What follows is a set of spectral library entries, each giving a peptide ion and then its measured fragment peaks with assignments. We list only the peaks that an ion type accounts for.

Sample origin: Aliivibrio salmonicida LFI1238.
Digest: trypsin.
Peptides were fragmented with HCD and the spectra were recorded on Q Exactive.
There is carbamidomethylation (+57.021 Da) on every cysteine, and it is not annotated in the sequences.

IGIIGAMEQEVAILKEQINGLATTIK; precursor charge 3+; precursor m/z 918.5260
	199.180 | 62 (int. II-CO)
	227.175 | 100 (int. II)
	240.098 | 11 (int. EQ-H2O)
	242.150 | 18 (int. QI)
	258.108 | 15 (int. EQ)
	260.197 | 11 (y2)
	284.197 | 95 (b3)
	341.219 | 16 (int. GIIG)
	361.244 | 12 (y3)
	389.148 | 13 (int. MEQ)
	462.292 | 16 (y4)
	533.330 | 19 (y5)
	703.435 | 12 (y7)
	817.478 | 20 (y8)
	1049.593 | 11 (y19²⁺)
	1058.623 | 12 (y10)
	1115.112 | 11 (y20²⁺)
	1115.614 | 17 (y20²⁺ M+1)
	1141.586 | 11 (b11)
	1170.644 | 12 (y11-NH3)
	1179.141 | 42 (y22²⁺)
	1187.665 | 30 (y11)
	1235.685 | 14 (y23²⁺)
	1315.759 | 31 (y12)
	1428.845 | 33 (y13)
	1541.936 | 13 (y14)
	1542.935 | 14 (y14 M+1)
	1612.972 | 18 (y15)
Conf.: 99%

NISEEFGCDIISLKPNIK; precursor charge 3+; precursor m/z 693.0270
	147.113 | 8 (y1)
	183.113 | 19 (int. IS-H2O)
	189.087 | 9 (int. SE-CO)
	200.139 | 100 (a2)
	201.123 | 5 (int. IS)
	211.108 | 5 (b2-NH3)
	212.103 | 10 (int. PN)
	217.082 | 20 (int. SE)
	228.134 | 22 (b2)
	259.092 | 4 (int. EE)
	260.197 | 8 (y2)
	276.065 | 4 (int. CD)
	325.187 | 7 (int. PNI)
	333.086 | 10 (int. GCD)
	346.124 | 15 (int. SEE)
	389.148 | 5 (int. CDI)
	446.170 | 4 (int. GCDI)
	453.282 | 4 (y4-H2O)
	471.292 | 50 (y4)
	480.154 | 8 (int. FGCD)
	599.387 | 15 (y5)
	679.378 | 5 (y12²⁺)
	712.471 | 5 (y6)
	752.912 | 6 (y13²⁺)
	753.414 | 6 (y13²⁺ M+1)
	799.503 | 24 (y7)
	912.587 | 18 (y8)
	925.471 | 5 (y16²⁺)
	1025.671 | 5 (y9)
	1140.699 | 6 (y10)
	1357.754 | 7 (y12)
Conf.: 99%